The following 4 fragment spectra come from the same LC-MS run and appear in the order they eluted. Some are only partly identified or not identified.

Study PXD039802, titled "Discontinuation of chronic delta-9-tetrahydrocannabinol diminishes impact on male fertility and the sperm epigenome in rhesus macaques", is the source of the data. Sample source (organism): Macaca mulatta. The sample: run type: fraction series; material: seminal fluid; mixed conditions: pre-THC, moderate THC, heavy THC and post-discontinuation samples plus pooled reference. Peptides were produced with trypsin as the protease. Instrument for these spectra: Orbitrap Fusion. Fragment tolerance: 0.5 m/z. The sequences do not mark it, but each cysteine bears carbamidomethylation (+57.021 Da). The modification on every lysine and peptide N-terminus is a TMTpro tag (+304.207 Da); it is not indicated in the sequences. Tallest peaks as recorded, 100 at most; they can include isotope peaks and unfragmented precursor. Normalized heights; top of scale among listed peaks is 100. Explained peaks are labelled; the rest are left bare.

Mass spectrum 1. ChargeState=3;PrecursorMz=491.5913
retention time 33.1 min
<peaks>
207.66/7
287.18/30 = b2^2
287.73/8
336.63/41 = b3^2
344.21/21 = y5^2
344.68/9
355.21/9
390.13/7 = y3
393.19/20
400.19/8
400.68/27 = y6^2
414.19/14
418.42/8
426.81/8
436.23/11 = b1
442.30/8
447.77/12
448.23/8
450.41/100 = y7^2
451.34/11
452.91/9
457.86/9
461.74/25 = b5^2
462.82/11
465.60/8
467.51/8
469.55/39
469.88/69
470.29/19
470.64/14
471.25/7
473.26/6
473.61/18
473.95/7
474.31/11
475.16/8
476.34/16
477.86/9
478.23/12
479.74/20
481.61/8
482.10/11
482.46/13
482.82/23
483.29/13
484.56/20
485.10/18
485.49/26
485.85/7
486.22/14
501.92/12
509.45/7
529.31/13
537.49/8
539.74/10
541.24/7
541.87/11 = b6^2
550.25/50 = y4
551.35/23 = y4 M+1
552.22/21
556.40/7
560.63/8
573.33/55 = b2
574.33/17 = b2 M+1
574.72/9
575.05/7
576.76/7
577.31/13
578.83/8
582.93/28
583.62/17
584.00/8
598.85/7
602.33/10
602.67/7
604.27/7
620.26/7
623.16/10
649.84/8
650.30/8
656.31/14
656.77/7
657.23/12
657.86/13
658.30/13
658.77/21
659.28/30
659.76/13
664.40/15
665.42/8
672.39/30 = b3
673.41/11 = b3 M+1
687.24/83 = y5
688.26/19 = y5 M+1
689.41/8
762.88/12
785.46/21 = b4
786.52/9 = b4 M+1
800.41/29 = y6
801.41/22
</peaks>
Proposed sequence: MHVLHCQSR isolated at M+1 [almost certain]
Measured neutral mass: 1471.752 Da (M+1 peak) | Order not shown by the fragments: Q7-R9

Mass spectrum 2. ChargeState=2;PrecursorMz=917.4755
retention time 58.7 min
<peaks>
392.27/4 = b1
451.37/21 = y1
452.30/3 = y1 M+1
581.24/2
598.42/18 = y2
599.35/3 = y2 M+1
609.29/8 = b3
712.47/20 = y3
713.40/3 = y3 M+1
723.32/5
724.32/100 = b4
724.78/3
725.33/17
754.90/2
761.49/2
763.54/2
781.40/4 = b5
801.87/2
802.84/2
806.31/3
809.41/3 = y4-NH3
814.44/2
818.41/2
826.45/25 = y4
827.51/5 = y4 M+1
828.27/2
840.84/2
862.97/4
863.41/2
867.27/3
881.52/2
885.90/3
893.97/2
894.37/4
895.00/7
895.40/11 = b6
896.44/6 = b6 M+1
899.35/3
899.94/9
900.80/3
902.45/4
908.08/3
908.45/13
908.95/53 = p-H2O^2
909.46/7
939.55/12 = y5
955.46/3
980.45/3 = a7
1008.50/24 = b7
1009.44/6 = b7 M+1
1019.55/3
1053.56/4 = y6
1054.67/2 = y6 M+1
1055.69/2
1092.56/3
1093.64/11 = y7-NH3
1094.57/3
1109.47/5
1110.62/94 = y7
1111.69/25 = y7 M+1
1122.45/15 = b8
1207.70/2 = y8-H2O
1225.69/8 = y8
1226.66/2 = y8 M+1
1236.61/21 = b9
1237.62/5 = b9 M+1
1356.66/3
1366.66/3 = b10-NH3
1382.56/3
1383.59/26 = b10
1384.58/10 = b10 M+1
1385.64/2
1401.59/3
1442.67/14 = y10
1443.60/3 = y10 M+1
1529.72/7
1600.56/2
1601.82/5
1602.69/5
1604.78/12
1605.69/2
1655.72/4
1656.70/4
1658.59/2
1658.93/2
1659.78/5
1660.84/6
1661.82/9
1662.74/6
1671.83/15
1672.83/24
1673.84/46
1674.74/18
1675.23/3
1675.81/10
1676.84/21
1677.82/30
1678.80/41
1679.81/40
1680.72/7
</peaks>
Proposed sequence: SGCDGNLNNFK [almost certain]
Measured neutral mass: 1832.936 Da | Order not shown by the fragments: G2-C3

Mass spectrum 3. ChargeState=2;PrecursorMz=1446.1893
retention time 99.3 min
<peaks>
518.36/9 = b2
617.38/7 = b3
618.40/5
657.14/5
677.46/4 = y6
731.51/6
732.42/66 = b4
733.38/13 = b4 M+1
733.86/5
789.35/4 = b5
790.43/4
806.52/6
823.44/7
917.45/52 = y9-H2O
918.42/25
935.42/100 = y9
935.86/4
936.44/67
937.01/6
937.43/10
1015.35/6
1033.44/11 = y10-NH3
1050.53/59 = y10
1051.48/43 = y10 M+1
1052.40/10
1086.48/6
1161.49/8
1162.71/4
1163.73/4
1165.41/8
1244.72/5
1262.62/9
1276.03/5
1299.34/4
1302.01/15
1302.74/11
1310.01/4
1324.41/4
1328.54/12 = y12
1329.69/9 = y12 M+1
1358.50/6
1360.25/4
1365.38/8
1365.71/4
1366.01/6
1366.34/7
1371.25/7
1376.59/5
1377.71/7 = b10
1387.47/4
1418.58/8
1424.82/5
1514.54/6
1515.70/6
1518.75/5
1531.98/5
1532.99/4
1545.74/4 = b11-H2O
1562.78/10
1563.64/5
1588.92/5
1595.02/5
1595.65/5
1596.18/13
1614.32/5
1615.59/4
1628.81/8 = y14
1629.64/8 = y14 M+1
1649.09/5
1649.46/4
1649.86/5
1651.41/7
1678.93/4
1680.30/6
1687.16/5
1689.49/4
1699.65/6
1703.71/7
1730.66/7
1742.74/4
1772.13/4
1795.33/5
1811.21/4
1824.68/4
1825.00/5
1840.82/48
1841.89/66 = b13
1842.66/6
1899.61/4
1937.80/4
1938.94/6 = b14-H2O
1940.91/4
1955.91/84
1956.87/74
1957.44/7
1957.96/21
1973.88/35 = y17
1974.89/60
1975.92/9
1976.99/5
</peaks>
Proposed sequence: NVVDGEPFTNWYDN[Deamidated]GSNQVAFGR [highly likely]
Measured neutral mass: 2890.364 Da | Order not shown by the fragments: N1-V2, P7-T9, Y12-D13, G15-N17, Q18-R23

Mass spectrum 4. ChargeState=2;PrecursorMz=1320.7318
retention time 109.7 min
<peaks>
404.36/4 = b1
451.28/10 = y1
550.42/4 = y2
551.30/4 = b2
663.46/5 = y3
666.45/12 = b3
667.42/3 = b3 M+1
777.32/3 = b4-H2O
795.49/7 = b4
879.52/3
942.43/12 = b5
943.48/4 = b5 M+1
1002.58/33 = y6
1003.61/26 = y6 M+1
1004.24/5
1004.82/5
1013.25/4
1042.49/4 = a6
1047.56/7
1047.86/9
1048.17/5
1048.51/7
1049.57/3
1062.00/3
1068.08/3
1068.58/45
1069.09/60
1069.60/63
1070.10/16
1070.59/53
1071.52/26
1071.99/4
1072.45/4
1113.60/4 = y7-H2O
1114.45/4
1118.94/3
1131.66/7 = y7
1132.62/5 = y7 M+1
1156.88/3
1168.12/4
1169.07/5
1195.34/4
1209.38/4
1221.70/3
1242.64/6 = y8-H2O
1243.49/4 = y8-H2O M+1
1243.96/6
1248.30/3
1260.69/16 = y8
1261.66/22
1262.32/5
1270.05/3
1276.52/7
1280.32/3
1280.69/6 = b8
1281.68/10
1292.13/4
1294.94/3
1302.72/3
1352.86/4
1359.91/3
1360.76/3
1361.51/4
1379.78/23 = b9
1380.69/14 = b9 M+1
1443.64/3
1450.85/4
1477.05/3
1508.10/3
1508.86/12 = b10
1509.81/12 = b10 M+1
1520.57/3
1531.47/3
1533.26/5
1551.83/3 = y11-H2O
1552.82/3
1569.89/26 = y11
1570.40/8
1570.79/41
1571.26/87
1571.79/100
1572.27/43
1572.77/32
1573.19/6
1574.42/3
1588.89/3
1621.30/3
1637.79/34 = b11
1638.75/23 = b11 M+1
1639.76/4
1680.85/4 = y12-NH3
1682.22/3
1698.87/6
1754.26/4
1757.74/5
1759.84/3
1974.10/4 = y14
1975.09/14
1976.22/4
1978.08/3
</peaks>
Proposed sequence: VFDEFQPLVEEPQNLVK isolated at M+1 [more likely than not]; alternatively VFDEFQ[Deamidated]PLVEEPQNLVK [less likely]
Measured neutral mass: 2639.449 Da (M+1 peak)